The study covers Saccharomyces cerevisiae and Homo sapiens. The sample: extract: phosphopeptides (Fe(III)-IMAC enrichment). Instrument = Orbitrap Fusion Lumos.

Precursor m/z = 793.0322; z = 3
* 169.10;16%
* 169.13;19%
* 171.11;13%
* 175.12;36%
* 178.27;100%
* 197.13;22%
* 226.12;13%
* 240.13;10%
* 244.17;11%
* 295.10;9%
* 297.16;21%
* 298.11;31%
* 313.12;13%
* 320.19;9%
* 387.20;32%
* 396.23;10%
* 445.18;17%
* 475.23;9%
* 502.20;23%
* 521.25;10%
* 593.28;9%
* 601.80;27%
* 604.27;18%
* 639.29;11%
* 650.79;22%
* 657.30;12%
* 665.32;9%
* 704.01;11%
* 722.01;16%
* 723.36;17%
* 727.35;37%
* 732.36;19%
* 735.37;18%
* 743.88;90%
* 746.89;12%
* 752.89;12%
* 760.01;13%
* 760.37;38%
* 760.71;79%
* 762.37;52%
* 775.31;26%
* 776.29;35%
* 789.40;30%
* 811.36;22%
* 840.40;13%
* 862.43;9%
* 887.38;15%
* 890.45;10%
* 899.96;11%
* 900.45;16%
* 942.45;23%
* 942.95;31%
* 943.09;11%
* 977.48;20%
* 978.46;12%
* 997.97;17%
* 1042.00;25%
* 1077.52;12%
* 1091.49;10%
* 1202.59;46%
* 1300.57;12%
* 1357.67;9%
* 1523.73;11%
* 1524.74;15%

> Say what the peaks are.
175.12 -> y1 +R, 387.20 -> y3 +PD, 887.38 -> y7, 1300.57 -> y11, 650.79 -> y11^2, 811.36 -> y14^2 +PSH, 760.01 -> y20^3, 197.13 -> b2 +VP, 396.23 -> b4 +AQ, 657.30 -> b6 +C[Carbamidomethyl]T, 1077.52 -> b10, 593.28 -> y5-98, 789.40 -> y7-98, 890.45 -> y8-98, 977.48 -> y9-98, 1202.59 -> y11-98, 601.80 -> y11-98^2, 1523.73 -> y14-98, 762.37 -> y14-98^2, 862.43 -> y16-98^2, 942.45 -> y17-98^2, 1042.00 -> y19-98^2, 639.29 -> b6-18, 169.13 -> a2, 760.37 -> p-98^3, 297.16 -> int. PAQ, 760.71 -> p-98^3 13C, 942.95 -> y17-98^2 13C, 1524.74 -> y14-98 13C

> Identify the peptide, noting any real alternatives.
- VPAQC[Carbamidomethyl]TVPSHPQSTPVHS[Phospho]PDR	confident